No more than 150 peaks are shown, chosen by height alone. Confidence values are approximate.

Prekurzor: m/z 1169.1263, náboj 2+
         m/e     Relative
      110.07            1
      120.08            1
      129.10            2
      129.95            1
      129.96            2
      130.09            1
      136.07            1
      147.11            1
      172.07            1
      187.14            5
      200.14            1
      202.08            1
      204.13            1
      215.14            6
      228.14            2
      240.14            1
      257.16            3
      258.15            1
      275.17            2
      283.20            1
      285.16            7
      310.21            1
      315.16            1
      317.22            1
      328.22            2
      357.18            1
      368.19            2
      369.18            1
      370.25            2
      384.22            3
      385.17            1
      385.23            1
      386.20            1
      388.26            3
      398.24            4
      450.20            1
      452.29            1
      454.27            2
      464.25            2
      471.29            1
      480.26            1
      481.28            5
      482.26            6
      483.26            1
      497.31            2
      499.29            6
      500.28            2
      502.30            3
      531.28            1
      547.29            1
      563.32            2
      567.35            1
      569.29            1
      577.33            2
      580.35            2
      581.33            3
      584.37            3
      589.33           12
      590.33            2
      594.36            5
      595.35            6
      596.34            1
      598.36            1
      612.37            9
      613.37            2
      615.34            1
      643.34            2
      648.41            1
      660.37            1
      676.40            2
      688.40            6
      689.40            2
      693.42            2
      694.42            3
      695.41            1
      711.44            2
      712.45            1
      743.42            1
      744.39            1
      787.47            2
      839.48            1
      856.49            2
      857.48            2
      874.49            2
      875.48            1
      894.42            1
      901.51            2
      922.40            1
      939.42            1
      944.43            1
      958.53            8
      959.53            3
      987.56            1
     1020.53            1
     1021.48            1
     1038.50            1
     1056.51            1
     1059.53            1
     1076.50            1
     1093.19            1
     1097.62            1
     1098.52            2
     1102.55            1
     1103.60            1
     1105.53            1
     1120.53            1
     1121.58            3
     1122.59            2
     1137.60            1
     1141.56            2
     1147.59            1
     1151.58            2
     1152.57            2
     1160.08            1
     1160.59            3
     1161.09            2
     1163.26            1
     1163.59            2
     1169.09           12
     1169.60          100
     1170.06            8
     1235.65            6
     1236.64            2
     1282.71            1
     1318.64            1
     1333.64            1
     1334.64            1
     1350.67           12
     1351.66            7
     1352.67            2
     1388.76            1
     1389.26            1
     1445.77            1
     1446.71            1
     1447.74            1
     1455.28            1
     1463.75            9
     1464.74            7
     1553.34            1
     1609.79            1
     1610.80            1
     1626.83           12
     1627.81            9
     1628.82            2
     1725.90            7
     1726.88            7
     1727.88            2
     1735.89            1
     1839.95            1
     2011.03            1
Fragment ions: {"1626.83": "y14", "589.33": "y5", "1350.67": "y12", "1463.75": "y13", "612.37": "b6", "958.53": "y9", "1351.66": "y12 13C", "285.16": "int IGN", "1725.90": "y15", "1464.74": "y13 13C", "688.40": "y6", "499.29": "b5", "482.26": "b5-NH3", "215.14": "b2", "595.35": "b6-NH3", "1235.65": "y11", "187.14": "a2", "481.28": "b5-H2O", "594.36": "b6-H2O", "398.24": "int IIGN", "1121.58": "y10", "694.42": "b7-NH3", "959.53": "y9 13C", "384.22": "int GNIV", "502.30": "y4", "584.37": "a6", "388.26": "y3", "257.16": "y2-H2O", "1236.64": "y11 13C", "370.25": "y3-H2O", "874.49": "b8", "787.47": "y7", "711.44": "b7", "856.49": "b8-H2O", "590.33": "y5 13C", "693.42": "b7-H2O", "689.40": "y6 13C", "613.37": "b6 13C", "1122.59": "y10 13C", "1352.67": "y12 13C2", "901.51": "y8", "228.14": "int NI", "328.22": "b3", "275.17": "y2", "129.10": "y1-H2O", "258.15": "y2-NH3", "200.14": "int NI-CO", "172.07": "int GN", "1334.64": "y12-NH3 13C", "712.45": "b7 13C", "1333.64": "y12-NH3", "147.11": "y1", "1609.79": "y14-NH3", "1446.71": "y13-NH3", "136.07": "Imm-Y", "483.26": "b5-NH3 13C", "1610.80": "y14-NH3 13C", "471.29": "a5", "130.09": "y1-NH3", "315.16": "int SNI", "310.21": "b3-H2O", "202.08": "int SN"}
Sequence: TIIGNIVYIDNYGNVVSNIQK (99%)
Calculated monoisotopic mass: 2336.2376 Da; Bond coverage: 18 of 20; Protein match: S-adenosyl-l-methionine hydroxide adenosyltransferase (Celly_3198, F0REK0); Protein positions: 167-187; Protein's organism: Cellulophaga lytica; Measured neutral mass: 2336.238 Da; Stretches of unproven order: T1-I2, G4-N5

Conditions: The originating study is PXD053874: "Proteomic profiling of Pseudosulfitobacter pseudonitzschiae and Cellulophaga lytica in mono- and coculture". Organisms in this study: Cellulophaga lytica and Pseudosulfitobacter pseudonitzschiae. Sample conditions: material: cells from agar colonies; medium: RMAR agar (1.2% agar). Protease for the digest: trypsin. Data were collected with HCD fragmentation on Orbitrap Exploris 480.